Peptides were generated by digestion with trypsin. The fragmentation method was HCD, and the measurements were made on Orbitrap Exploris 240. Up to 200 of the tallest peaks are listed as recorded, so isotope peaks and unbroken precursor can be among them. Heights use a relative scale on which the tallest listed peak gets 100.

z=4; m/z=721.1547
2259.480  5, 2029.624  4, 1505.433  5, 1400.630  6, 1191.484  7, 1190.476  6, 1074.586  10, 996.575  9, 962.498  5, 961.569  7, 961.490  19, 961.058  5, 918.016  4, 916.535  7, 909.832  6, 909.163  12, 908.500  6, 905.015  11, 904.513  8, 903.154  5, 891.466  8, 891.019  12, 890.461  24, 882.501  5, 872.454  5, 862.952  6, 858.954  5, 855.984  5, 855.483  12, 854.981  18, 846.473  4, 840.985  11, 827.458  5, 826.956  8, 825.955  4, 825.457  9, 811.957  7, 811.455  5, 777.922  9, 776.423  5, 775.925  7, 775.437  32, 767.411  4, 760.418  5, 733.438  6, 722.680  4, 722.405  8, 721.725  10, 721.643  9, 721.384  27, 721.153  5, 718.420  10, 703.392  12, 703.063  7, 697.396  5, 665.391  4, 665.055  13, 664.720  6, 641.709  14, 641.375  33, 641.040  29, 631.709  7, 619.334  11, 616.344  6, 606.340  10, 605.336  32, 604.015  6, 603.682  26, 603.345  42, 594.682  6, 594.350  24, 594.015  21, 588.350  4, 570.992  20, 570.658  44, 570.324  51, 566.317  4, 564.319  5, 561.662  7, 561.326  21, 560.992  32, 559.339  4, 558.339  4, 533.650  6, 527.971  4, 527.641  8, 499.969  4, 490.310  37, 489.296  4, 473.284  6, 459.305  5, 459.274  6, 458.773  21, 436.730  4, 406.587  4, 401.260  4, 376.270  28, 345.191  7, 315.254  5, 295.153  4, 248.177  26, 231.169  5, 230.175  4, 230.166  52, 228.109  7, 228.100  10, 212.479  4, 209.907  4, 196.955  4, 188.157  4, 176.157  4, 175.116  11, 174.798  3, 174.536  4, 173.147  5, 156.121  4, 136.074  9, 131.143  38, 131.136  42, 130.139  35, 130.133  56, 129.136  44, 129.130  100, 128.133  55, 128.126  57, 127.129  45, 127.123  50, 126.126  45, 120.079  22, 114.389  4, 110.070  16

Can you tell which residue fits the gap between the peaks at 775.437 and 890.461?
The gap equals 115.024 and corresponds to asparagine (N) with deamidation, which has a residue mass of 115.027.

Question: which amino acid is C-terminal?
Lysine, symbol K.

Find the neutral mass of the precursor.
Computed: 2880.590 Da. Method: (m/z − 1.00728) × 4.

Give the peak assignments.
376.270 y1 +K(tmt), 490.310 y2 +N, 605.336 y3 +D, 718.420 y4 +L, 775.437 y5 +G, 890.461 y6 +N(deam), 961.490 y7 +A, 1074.586 y8 +L, 846.473 y17+++, 345.191 b1 +(tmt)-D, 401.260 b3++ +VK(tmt), 916.535 b4 +D, 458.773 b4++, 527.641 b8+++, 854.981 b9++ +Q, 570.324 b9+++, 904.513 b10++ +V, 603.345 b10+++, 961.058 b11++ +L, 641.040 b11+++, 996.575 b12++ +A, 664.720 b12+++, 703.063 b13+++ +N(deam), 473.284 y2-NH3, 872.454 y6-H2O, 436.730 y6-H2O++, 721.153 parent++++, 136.074 Y immonium, 230.166 whole tag, 126.126 tag reporter, 127.123 tag reporter, 127.129 tag reporter, 128.126 tag reporter, 128.133 tag reporter, 129.130 tag reporter, 129.136 tag reporter, 130.133 tag reporter, 130.139 tag reporter, 131.136 tag reporter, 131.143 tag reporter, 231.169 whole tag iso1, 459.274 b4++ iso1, 527.971 b8+++ iso1, 570.658 b9+++ iso1, 570.992 b9+++ iso2, 603.682 b10+++ iso1, 604.015 b10+++ iso2, 606.340 y3 iso1, 641.375 b11+++ iso1, 641.709 b11+++ iso2, 665.055 b12+++ iso1, 665.391 b12+++ iso2, 703.392 b13+++ iso1, 855.483 b9++ iso1, 855.984 b9++ iso2, 891.466 y6 iso1, 905.015 b10++ iso1, 962.498 y7 iso1

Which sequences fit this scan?
(tmt)-DVK(tmt)DGK(tmt)YSQVLAN(deam)GLDNK(tmt) (confident)

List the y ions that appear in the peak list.
y1, y2, y3, y4, y5, y6, y7, y8 and y17.

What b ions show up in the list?
b1, b3, b4, b8, b9, b10, b11, b12 and b13.

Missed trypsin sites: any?
Total missed: 2 (after K3 and K6).

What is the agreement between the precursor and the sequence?
m/z (calc) = 721.1665; error = -16.3 ppm.